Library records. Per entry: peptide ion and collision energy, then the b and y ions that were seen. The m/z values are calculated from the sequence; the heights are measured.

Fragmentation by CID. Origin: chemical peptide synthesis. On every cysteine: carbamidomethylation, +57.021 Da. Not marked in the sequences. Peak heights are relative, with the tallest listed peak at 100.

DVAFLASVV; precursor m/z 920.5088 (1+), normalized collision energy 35
<pre>
x=546.292 y=3.0 b5
x=617.329 y=15.1 b6
x=704.361 y=21.2 b7
x=803.430 y=100.0 b8
</pre>

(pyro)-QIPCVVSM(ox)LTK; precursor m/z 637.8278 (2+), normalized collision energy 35
<pre>
x=225.123 y=6.0 b2
x=322.176 y=8.0 b3
x=361.245 y=2.0 y3
x=482.207 y=2.0 b4
x=508.280 y=100.0 y4
x=525.770 y=22.0 y9++
x=595.312 y=4.0 y5
x=767.376 y=59.0 b7
x=953.479 y=5.0 y8
x=1050.532 y=1.0 y9
x=1128.543 y=3.0 b10
</pre>

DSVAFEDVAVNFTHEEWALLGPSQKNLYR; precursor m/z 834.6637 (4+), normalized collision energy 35
<pre>
x=373.172 y=2.6 b4
x=768.390 y=5.1 y19+++
x=801.413 y=7.7 y20+++
x=825.092 y=7.7 y21+++
x=858.115 y=5.1 y22+++
x=896.457 y=23.1 y23+++
x=988.494 y=64.1 y25+++
x=988.937 y=100.0 b17++
x=1045.196 y=17.9 y27+++
</pre>

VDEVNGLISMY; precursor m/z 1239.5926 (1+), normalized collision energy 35
<pre>
x=400.154 y=6.2 y3
x=443.214 y=6.2 b4
x=513.238 y=25.0 y4
x=557.257 y=12.5 b5
x=614.278 y=15.6 b6
x=626.322 y=18.8 y5
x=683.343 y=40.6 y6
x=727.362 y=81.2 b7
x=797.386 y=71.9 y7
x=840.446 y=100.0 b8
x=896.455 y=12.5 y8
x=927.478 y=84.4 b9
x=1025.497 y=9.4 y9
x=1058.519 y=62.5 b10
</pre>

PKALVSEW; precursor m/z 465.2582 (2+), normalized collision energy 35
<pre>
x=205.097 y=100.0 y1
x=226.155 y=11.5 b2
x=297.192 y=4.2 b3
x=298.692 y=1.0 b6++
x=334.140 y=10.4 y2
x=363.213 y=7.3 b7++
x=410.276 y=26.0 b4
x=416.732 y=1.0 y7++
x=421.172 y=38.5 y3
x=509.345 y=80.2 b5
x=520.240 y=15.6 y4
x=596.377 y=20.8 b6
x=633.324 y=3.1 y5
x=704.361 y=9.4 y6
x=725.419 y=89.6 b7
x=832.456 y=4.2 y7
</pre>

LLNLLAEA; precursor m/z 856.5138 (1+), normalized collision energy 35
<pre>
x=341.218 y=12.5 b3
x=454.302 y=21.4 b4
x=516.303 y=3.6 y5
x=567.386 y=46.4 b5
x=630.346 y=7.1 y6
x=638.424 y=67.9 b6
x=743.430 y=5.4 y7
x=767.466 y=100.0 b7
</pre>

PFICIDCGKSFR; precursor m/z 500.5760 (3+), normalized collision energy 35
<pre>
x=175.119 y=10.6 y1
x=245.128 y=31.9 b2
x=269.161 y=4.3 y4++
x=297.672 y=2.1 y5++
x=322.187 y=2.1 y2
x=358.213 y=8.5 b3
x=377.687 y=70.2 y6++
x=409.219 y=12.8 y3
x=435.200 y=19.2 y7++
x=491.742 y=53.2 y8++
x=518.243 y=8.5 b4
x=537.314 y=4.3 y4
x=571.758 y=66.0 y9++
x=589.770 y=4.3 b10++
x=594.336 y=10.6 y5
x=628.300 y=100.0 y10++
x=631.327 y=6.4 b5
x=663.305 y=4.3 b11++
x=701.834 y=70.2 y11++
x=746.354 y=21.3 b6
x=754.366 y=14.9 y6
x=869.393 y=8.5 y7
x=982.477 y=2.1 y8
</pre>